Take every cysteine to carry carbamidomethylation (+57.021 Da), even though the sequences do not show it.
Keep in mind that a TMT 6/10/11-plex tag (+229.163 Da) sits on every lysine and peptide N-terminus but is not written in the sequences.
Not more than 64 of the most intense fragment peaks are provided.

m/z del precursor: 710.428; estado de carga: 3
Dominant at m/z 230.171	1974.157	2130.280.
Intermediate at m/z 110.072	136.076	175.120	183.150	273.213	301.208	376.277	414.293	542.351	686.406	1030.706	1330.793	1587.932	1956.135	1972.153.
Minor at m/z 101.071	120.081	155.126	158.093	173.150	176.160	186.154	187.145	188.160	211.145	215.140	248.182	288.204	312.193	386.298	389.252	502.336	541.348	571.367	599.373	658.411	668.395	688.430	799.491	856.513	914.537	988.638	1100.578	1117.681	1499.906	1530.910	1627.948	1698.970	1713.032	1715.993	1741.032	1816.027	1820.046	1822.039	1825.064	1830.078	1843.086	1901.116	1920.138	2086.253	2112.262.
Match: ALQGSLGGVEKELTLR
ID confidence: very strong
Mods: only the fixed ones
Elemental formula: C88[13C]8H167N23[15N]2O28
Calculated mass: 2128.2621 Da
Intensity explained: 44%
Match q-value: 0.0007
Source protein: E3 ubiquitin-protein ligase BRE1B (RNF40, O75150)
Residues: 837-852
Protein's organism: Homo sapiens
Interpreted peaks:
y1	175.120
y2	288.204
y3	389.252
y4	502.336
y6	988.638
y7	1117.681
y10	1330.793
y12	1530.910
y13	1587.932
y14	1715.993
b1	301.208
b2	414.293
b3	542.351
b4	599.373
b5	686.406
b6	799.491
b7	856.513
b12	1627.948
b13	1741.032
y1-NH3	158.093
y14-NH3	1698.970
b5-H2O	668.395
b14-NH3	1825.064
a1	273.213
a2	386.298
a5	658.411
a13	1713.032
Imm-Q	101.071
intact tag	230.171

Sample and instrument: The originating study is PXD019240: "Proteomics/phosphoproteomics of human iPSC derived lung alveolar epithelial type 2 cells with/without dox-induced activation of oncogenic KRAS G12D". The sample under study is from Homo sapiens. Sample conditions: strain: iPSC line with NKX2-1 GFP and SFTPC tdTomato reporters; material: iPSC-derived alveolar epithelial type 2 cells; genotype: doxycycline-inducible KRAS G12D in AAVS1; extract: whole proteome; tmt mix: doxycycline vs vehicle. Digestion of the proteins employed trypsin. Note that the instrument was Q Exactive HF-X. Fragments with a clear isotope pattern were recalculated as singly charged ions.